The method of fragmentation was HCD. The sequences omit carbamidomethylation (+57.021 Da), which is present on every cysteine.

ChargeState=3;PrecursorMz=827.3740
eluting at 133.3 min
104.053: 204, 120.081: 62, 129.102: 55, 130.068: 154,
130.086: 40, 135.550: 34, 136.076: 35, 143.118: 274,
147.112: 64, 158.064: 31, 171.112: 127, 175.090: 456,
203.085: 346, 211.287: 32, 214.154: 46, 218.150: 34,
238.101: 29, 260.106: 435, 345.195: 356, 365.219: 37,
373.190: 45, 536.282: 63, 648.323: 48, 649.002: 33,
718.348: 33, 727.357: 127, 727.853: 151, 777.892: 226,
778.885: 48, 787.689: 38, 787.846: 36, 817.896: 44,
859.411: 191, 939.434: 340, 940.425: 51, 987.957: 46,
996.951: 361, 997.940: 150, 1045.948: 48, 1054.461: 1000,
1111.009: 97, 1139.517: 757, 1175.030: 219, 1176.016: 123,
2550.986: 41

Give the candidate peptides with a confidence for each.
MAGIDDCYTSARGCTATLGNFAK (prob. 99%)

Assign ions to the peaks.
{"1054.461": "y19^2+", "1139.517": "y21^2+", "175.090": "a2", "260.106": "b3", "996.951": "y18^2+", "345.195": "a4", "203.085": "b2", "939.434": "y17^2+", "143.118": "GI-CO internal", "777.892": "y15^2+", "1175.030": "y22^2+", "104.053": "imm(M)", "859.411": "y16^2+", "727.853": "y14^2+ 13C", "171.112": "GI internal", "727.357": "y14^2+", "1111.009": "y20^2+", "147.112": "y1", "536.282": "y5", "120.081": "imm(F)", "129.102": "y1-H2O", "648.323": "y12^2+", "1045.948": "y19-NH3^2+", "987.957": "y18-H2O^2+", "373.190": "b4", "130.086": "y1-NH3", "365.219": "y3", "136.076": "imm(Y)", "218.150": "y2", "718.348": "y14-H2O^2+"}